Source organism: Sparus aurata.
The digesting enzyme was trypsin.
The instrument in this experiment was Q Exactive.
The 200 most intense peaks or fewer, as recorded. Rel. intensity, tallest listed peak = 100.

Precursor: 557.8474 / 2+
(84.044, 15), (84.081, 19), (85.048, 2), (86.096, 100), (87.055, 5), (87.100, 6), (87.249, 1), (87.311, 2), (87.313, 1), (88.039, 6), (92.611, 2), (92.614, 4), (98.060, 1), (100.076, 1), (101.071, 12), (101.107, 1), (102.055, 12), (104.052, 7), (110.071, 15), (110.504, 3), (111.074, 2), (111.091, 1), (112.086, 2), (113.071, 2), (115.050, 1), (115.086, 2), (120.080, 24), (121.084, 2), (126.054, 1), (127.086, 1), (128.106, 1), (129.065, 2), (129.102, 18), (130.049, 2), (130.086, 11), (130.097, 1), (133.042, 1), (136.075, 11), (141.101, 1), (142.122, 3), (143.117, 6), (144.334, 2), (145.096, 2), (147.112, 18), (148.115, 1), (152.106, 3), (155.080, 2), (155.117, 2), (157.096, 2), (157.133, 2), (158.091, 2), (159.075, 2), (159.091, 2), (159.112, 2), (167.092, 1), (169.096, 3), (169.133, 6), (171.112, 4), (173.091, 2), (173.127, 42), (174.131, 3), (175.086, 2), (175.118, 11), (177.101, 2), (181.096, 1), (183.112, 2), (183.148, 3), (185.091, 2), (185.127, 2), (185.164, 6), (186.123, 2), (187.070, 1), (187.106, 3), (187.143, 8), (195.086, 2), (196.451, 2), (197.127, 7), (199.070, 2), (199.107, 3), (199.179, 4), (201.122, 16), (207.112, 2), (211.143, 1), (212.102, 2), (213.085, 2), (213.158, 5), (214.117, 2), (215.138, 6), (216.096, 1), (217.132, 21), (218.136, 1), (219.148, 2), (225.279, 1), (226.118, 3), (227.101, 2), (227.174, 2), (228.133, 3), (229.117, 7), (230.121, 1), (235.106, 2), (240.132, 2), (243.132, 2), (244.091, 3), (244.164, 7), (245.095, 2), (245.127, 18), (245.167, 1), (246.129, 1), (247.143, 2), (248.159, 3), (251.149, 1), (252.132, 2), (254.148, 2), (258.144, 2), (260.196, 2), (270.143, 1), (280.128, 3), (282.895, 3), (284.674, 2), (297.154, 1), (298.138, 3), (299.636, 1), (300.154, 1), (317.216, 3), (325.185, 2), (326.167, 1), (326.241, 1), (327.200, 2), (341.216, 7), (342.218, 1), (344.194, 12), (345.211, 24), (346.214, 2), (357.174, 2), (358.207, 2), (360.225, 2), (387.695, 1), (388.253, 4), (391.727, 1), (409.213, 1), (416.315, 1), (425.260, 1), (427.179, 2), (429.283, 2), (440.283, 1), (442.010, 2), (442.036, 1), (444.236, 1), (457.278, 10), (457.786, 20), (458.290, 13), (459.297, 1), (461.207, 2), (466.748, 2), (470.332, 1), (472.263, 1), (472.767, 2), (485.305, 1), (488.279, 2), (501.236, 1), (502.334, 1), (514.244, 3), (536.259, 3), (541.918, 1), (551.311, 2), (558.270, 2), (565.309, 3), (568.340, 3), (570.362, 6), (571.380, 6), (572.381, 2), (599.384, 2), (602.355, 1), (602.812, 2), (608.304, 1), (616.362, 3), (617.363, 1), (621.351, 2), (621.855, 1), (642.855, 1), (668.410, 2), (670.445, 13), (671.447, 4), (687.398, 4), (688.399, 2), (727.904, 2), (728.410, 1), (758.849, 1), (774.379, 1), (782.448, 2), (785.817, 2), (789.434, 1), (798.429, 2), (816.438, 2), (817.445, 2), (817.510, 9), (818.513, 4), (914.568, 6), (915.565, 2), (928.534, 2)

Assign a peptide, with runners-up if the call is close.
TVPFVIIPTK
Reliability: near certain

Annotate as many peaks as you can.
Imm-K-17: 84.081
Imm-L/I: 86.096
Imm-L/I isotope: 87.100
Imm-K: 101.107
Imm-F: 120.080
Imm-F isotope: 121.084
y1-18: 129.102
y1-17: 130.086
y1: 147.112
y1 isotope: 148.115
internal VP-28: 169.133
internal PT-28: 171.112
a2: 173.127
a2 isotope: 174.131
internal PT-18: 181.096
b2-18: 183.112
internal IP-28: 183.148
internal VI-28: 185.164
internal VP: 197.127
internal PT: 199.107
internal II-28: 199.179
b2: 201.122
internal IP: 211.143
internal VI: 213.158
internal PF-28: 217.132
internal PF-28 isotope: 218.136
internal FV-28: 219.148
internal II: 227.174
internal PF: 245.127
internal PF isotope: 246.129
internal FV: 247.143
y2: 248.159
internal VII: 326.241
y3-18: 327.200
internal VPF: 344.194
y3: 345.211
y3 isotope: 346.214
internal FVI: 360.225
y4-18: 440.283
internal PFVI: 457.278
y8(2+): 457.786
y8(2+) isotope: 458.290
internal PFVII: 570.362
y5: 571.380
y5 isotope: 572.381
y6: 670.445
y6 isotope: 671.447
y7: 817.510
y7 isotope: 818.513
y8: 914.568
y8 isotope: 915.565